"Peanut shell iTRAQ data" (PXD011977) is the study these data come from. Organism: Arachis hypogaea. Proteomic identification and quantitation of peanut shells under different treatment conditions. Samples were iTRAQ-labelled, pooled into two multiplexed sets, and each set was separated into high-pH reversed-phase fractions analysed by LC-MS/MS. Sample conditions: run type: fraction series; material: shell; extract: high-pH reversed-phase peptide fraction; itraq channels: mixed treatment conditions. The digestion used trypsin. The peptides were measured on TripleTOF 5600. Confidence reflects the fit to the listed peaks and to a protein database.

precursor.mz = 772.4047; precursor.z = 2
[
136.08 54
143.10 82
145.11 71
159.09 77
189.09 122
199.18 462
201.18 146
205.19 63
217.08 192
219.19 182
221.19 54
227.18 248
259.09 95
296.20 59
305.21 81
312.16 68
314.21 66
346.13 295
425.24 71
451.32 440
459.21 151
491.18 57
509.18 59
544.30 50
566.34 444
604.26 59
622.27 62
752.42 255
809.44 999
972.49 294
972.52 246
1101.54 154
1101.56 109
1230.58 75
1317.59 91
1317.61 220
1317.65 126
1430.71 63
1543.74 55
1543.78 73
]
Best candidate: ILSEEYGWDK[iTRAQ8plex]
Match probability: 99%
Elemental formula: C64[13C]7H106N15[15N]O22
Calculated mass: 1542.7873 Da
Precursor mass error: +4.9 ppm
Cleavages seen: 9 of 9
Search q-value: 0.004
Assigned peaks:
[
136.08 54 = unknown
143.10 82 = unknown
145.11 71 = unknown
159.09 77 = imm W
189.09 122 = unknown
199.18 462 = a2
201.18 146 = unknown
205.19 63 = unknown
217.08 192 = unknown
219.19 182 = unknown
221.19 54 = unknown
227.18 248 = b2
259.09 95 = unknown
296.20 59 = b3-H2O
305.21 81 = whole tag
312.16 68 = unknown
314.21 66 = b3
346.13 295 = unknown
425.24 71 = b4-H2O
451.32 440 = y1
459.21 151 = int LSEE
491.18 57 = unknown
509.18 59 = unknown
544.30 50 = unknown
566.34 444 = y2
604.26 59 = unknown
622.27 62 = unknown
752.42 255 = y3
809.44 999 = y4
972.49 294 = unknown
972.52 246 = y5
1101.54 154 = unknown
1101.56 109 = y6
1230.58 75 = y7
1317.59 91 = unknown
1317.61 220 = y8
1317.65 126 = unknown
1430.71 63 = y9
1543.74 55 = unknown
1543.78 73 = p
]